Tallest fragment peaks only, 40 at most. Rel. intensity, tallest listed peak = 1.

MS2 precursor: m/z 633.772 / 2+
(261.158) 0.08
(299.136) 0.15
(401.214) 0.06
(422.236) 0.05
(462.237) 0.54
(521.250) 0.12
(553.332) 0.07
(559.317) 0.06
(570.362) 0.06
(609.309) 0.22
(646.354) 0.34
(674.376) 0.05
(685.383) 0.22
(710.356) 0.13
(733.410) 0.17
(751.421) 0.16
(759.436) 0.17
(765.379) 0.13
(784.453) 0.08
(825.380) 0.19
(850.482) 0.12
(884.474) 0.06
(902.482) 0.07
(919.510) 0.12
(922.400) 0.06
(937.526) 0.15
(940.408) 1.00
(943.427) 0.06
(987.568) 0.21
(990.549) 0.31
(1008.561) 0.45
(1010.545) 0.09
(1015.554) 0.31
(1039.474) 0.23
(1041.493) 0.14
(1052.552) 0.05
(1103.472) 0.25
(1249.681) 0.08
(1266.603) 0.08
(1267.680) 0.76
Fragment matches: y4 at 462.24; y5 at 609.31; y6 at 710.36; y7 at 825.38; y8 at 940.41; y9 at 1103.47; y8-H2O at 922.40; a2 at 299.14
Putative peptide: YYDDTFPSMK - firm
Modifications: none
Chemical formula: C58H79N11O19S
Monoisotopic mass: 1265.5274 Da
Share of listed intensity explained: 33%

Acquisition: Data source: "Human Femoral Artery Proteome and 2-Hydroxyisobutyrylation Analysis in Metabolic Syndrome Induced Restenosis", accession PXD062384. Organism(s): Homo sapiens. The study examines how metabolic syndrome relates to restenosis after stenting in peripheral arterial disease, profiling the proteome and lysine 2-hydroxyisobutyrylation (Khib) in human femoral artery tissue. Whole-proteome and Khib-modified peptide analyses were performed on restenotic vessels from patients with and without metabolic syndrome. Digestion of the proteins employed trypsin. The instrument was timsTOF Pro. Processing: isotope clusters collapsed and converted to charge 1; other peaks left as measured.